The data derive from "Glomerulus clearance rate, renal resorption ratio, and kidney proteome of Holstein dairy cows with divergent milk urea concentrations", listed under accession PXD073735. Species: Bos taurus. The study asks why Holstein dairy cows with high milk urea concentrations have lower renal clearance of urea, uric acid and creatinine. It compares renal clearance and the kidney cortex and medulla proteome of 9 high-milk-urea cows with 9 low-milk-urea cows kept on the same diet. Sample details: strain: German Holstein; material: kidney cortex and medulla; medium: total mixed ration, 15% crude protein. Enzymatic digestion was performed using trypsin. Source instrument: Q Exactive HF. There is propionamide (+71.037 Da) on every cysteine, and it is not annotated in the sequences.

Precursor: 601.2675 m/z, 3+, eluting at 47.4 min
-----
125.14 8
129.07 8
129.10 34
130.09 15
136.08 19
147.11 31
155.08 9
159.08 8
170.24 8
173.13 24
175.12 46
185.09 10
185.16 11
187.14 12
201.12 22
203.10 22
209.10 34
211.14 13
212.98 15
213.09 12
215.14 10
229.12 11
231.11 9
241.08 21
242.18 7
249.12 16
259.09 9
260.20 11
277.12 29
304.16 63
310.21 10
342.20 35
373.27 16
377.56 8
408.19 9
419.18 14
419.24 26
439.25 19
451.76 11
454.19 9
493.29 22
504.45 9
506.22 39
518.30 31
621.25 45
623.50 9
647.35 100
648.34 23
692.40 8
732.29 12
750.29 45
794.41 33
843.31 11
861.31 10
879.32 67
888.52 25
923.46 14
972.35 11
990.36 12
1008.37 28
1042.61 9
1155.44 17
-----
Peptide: HAPLVEFEEEDSDER - 0.99
PTMs: none
Precursor error: +0.2 ppm
Intensity explained: 63%
Bond coverage: 12 of 14
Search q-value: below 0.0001
Order taken from the database: H1-A2, P3-L4
Fragment matches: b6 647.35; y7 879.32; y2 304.16; y1 175.12; y5 621.25; y6 750.29; y4 506.22; internal LVE 342.20; b2 209.10; b7 794.41; b5 518.30; internal EF 277.12; y8 1008.37; b4 419.24; internal VE-CO 201.12; internal EE-H2O 241.08; internal PLVE 439.25; y9 1155.44; internal EF-CO 249.12; y3 419.18; b8 923.46; internal PL 211.14; y6-H2O 732.29; y8-H2O 990.36; internal VE 229.12; y7-H2O 861.31; internal EE 259.09